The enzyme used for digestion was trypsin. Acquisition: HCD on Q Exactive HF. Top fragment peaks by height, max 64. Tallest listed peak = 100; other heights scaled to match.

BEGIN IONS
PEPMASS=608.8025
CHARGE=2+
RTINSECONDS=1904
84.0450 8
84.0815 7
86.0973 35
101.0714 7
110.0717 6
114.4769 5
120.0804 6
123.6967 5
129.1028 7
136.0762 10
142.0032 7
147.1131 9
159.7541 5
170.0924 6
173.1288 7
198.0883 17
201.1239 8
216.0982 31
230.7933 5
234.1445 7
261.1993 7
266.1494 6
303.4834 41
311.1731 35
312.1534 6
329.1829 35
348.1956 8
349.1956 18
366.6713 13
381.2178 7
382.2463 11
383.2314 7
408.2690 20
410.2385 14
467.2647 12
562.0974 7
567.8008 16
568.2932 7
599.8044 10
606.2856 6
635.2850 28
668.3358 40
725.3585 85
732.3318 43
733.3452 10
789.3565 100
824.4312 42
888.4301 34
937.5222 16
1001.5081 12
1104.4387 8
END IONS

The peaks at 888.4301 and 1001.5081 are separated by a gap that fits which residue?
The separation is 113.0780, consistent with leucine or isoleucine (L/I) at residue mass 113.0841.

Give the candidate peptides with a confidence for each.
QSLVGPPESM[+15.9949]R
Confidence in the match: 0.99

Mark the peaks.
84.05 (imm. E-H2O), 86.10 (imm. L/I), 101.07 (a1), 173.13 (internal-SL-CO), 198.09 (b2-H2O), 201.12 (internal-SL), 216.10 (b2), 311.17 (b3-H2O), 312.15 (b3-NH3), 329.18 (b3), 366.67 (y6++), 410.24 (b4-H2O), 467.26 (b5-H2O), 599.80 (precursor-H2O++), 635.29 (y5), 668.34 (y6-CH4SO), 725.36 (y7-CH4SO), 732.33 (y6), 789.36 (y7), 824.43 (y8-CH4SO), 888.43 (y8), 1001.51 (y9)